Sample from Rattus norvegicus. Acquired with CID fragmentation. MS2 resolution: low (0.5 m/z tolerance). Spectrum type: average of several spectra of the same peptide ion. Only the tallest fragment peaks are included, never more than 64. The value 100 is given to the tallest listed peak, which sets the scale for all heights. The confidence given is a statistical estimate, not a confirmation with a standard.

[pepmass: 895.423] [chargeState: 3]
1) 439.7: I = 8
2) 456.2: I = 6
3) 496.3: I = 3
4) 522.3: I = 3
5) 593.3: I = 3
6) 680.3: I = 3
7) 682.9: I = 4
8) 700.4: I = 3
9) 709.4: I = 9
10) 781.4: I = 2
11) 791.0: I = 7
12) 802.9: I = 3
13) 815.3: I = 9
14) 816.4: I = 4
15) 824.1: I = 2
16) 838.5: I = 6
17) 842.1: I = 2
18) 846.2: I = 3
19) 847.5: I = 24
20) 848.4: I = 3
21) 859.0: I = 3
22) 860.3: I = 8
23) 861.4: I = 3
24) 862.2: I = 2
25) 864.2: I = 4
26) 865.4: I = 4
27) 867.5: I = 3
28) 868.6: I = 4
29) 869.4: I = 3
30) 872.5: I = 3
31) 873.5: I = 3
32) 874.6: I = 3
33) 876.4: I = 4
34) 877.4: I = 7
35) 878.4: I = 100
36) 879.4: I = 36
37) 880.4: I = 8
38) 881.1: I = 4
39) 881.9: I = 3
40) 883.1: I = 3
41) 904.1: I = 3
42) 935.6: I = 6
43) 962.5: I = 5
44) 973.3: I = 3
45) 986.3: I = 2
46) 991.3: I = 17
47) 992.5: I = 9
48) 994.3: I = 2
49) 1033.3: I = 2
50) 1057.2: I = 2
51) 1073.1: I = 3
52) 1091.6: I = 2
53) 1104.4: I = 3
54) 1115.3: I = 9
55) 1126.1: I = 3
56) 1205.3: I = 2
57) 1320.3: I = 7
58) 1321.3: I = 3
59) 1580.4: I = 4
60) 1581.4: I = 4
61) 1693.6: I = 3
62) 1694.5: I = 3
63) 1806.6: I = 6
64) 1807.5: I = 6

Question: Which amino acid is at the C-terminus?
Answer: It is arginine (R).

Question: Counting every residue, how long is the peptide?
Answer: The peptide is 24 residues long.

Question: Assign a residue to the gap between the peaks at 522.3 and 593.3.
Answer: That is a gap of 71.0, so it matches alanine (A) (residue mass 71.0).

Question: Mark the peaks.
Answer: 439.7: y(8)(2+), 456.2: b(5), 496.3: y(9)(2+), 522.3: y(4), 593.3: y(5), 680.3: y(6), 682.9: y(12)(2+), 709.4: b(13)(2+), 781.4: y(7), 791.0: b(14)(2+), 815.3: b(8), 816.4: b(8) isotope, 847.5: b(15)(2+), 860.3: y(8)-H2O, 861.4: y(8)-H2O isotope, 878.4: y(8), 879.4: y(8) isotope, 904.1: b(16)(2+), 935.6: y(16)(2+), 962.5: b(9), 973.3: y(9)-H2O, 991.3: y(9), 1104.4: y(10), 1115.3: y(19)(2+), 1693.6: b(15), 1694.5: b(15) isotope

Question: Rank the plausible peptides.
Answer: DPTAAPYVFQDDPYLIPTSAMESR
Assignment confidence: confident

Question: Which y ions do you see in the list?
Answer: y4, y5, y6, y7, y8, y9, y10, y12, y16 and y19.

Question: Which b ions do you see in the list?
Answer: b5, b8, b9, b13, b14, b15 and b16.

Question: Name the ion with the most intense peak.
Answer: m/z: 878.4 | Ion: y(8) | Description: the last 8 residues (PTSAMESR), charge 1+

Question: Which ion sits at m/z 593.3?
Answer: m/z 593.3 corresponds to y(5), i.e. the last 5 residues (AMESR), charge 1+.